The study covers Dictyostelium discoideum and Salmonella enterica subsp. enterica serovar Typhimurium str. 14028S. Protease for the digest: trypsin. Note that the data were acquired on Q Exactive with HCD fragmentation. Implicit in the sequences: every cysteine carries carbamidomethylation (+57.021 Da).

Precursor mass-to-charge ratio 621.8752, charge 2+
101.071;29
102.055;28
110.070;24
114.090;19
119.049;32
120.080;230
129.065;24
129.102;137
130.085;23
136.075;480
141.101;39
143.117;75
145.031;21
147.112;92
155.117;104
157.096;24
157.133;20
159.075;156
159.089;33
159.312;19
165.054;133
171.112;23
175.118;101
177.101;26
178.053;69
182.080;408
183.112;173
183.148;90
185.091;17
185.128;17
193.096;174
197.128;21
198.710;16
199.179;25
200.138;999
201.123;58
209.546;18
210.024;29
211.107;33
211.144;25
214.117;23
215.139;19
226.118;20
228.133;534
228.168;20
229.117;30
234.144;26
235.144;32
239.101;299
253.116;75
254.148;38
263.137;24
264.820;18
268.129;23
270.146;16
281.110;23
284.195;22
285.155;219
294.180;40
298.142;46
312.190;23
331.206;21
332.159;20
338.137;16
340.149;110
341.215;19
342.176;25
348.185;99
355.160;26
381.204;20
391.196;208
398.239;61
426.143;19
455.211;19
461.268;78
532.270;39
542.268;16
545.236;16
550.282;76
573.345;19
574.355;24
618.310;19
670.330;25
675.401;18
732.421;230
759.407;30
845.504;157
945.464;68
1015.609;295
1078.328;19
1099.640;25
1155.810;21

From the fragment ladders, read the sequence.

Precursor record: m/z 621.8752 | charge 2+ | neutral mass 1241.736 Da.

y ions: C-terminus first, starting mass water plus a proton (19.018):
y1 147.112: +128.094 = K
y2 234.144: +87.032 = S
y3 348.185: +114.041 = N
y4 461.268: +113.083 = L/I
y5 574.355: +113.087 = L/I
y6 675.401: +101.046 = T
y7 732.421: +57.020 = G
y8 845.504: +113.083 = L/I
y10 1015.609: +170.105 = perhaps A + V, or G + L/I (order unknown)
From the last y ion to the intact peptide (MH+): 227.13 = perhaps A + R, or L/I + N, or Q + V (order unknown)

b ions read from the N-terminal end; the starting point is a proton (1.007):
b2 228.133: +227.126 = perhaps A + R, or L/I + N, or Q + V (order unknown)
b3 285.155: +57.022 = G
b4 398.239: +113.084 = L/I

The steps fix [227.126 Da]GLLGTLLNSK, where a mass stands for residues that they leave open. Read L as L or I.

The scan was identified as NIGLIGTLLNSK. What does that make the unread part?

NI weighs 227.127, for the gap of 227.126.
Peptide mass: 1241.734 Da (calculated).

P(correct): 0.99
Assignments:
y1+: 147.112
y2+: 234.144
y3+: 348.185
y4+: 461.268
y5+: 574.355
y6+: 675.401
y7+: 732.421
y8+: 845.504
y10+: 1015.609
b2+: 228.133
b3+: 285.155
b4+: 398.239
y1-H2O+: 129.102
y1-NH3+: 130.085
b2-NH3+: 211.107
b3-NH3+: 268.129
a2+: 200.138
int(IGL): 284.195
int(LLN): 341.215